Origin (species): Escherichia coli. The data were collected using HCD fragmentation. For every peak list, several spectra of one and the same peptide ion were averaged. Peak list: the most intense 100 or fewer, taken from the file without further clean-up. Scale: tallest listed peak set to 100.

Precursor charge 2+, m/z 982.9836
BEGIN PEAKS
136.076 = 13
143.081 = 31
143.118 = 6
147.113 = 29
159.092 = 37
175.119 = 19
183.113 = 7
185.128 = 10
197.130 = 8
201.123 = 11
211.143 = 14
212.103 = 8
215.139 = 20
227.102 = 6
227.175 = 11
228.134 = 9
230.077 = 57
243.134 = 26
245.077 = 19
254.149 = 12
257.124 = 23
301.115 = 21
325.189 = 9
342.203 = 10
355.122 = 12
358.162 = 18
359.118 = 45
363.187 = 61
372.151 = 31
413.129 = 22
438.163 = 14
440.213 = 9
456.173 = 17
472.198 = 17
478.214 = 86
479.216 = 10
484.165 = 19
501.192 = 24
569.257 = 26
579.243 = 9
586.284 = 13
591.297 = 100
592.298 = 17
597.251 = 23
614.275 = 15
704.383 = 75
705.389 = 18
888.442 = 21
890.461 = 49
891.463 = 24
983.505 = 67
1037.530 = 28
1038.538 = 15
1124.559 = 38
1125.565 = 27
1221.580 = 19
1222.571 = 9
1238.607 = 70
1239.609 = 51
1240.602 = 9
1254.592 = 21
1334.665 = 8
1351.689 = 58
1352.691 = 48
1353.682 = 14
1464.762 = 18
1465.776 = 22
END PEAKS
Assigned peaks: [(147.11, "y1+ +K"), (363.19, "y3+ +SE"), (478.21, "y4+ +D"), (591.30, "y5+ +L"), (704.38, "y6+ +L"), (890.46, "y7+ +W"), (1037.53, "y8+ +F"), (1124.56, "y9+ +S"), (1238.61, "y10+ +N"), (1351.69, "y11+ +L"), (1464.76, "y12+ +L"), (143.08, "b2+ +AA"), (257.12, "b3+ +N"), (372.15, "b4+ +D"), (501.19, "b5+ +D[Methyl]"), (614.28, "b6+ +L"), (1221.58, "y10-NH3+"), (1334.67, "y11-NH3+"), (355.12, "b4-NH3+"), (484.17, "b5-NH3+"), (597.25, "b6-NH3+"), (586.28, "a6+"), (215.14, "D[Methyl]L-CO internal"), (227.18, "LL internal"), (228.13, "LN internal"), (230.08, "ND internal"), (243.13, "D[Methyl]L internal"), (245.08, "DD[Methyl] internal"), (301.12, "AND internal"), (342.20, "LLD internal"), (358.16, "DD[Methyl]L internal"), (359.12, "NDD[Methyl] internal"), (472.20, "NDD[Methyl]L internal"), (159.09, "imm(W)"), (479.22, "y4+ isotope"), (592.30, "y5+ isotope"), (705.39, "y6+ isotope"), (891.46, "y7+ isotope"), (1038.54, "y8+ isotope"), (1125.57, "y9+ isotope"), (1222.57, "y10-NH3+ isotope"), (1239.61, "y10+ isotope"), (1240.60, "y10+ 2nd isotope"), (1352.69, "y11+ isotope"), (1353.68, "y11+ 2nd isotope"), (1465.78, "y12+ isotope")]
ID: AANDD[Methyl]LLNSFWLLDSEK, probable
Formula: C88H133N21O30 | Intensity explained: 81% | From protein: Autonomous glycyl radical cofactor (grcA, P68066) | Position in protein: 10-26 | Protein's organism: Escherichia coli | Residues whose order the peaks leave open: S15-E16